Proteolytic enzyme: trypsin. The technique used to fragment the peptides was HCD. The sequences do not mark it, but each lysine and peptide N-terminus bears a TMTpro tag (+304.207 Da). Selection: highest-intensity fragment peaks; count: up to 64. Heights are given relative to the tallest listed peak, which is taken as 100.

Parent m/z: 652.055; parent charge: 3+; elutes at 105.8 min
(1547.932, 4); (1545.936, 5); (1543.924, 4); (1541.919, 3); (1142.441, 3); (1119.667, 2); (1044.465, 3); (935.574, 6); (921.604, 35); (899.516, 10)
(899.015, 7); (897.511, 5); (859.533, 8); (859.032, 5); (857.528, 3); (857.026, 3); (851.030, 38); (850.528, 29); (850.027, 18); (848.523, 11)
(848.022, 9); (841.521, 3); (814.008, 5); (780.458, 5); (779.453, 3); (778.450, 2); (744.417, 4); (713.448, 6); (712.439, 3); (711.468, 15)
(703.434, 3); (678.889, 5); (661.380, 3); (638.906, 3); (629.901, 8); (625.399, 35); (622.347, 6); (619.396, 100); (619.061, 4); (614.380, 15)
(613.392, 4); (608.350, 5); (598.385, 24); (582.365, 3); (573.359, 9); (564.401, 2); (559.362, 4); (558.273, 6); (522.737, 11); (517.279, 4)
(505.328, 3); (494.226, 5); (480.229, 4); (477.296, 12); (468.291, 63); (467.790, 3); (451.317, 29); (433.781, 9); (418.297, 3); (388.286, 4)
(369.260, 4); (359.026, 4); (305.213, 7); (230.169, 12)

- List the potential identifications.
  KES[Phospho]PLLFK
How sure: 99%

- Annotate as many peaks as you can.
  619.396 p-H3PO4^3, 468.291 b3-H3PO4^2, 921.604 y5, 451.317 y1, 598.385 y2, 711.468 y3, 573.359 b5-H3PO4^2, 433.781 b2^2, 629.901 b6-H3PO4^2, 305.213 whole tag, 935.574 b3-H3PO4, 622.347 b5^2, 678.889 b6^2, 369.260 b1^2, 517.279 b3^2, 703.434 b7-H3PO4^2, 1119.667 y7-H3PO4

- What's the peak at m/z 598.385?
  That peak, m/z 598.385, is y2: the last 2 residues (FK), charge 1+.

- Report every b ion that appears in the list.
  b1, b2, b3, b5 and b6.

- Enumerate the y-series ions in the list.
  y1, y2, y3 and y5.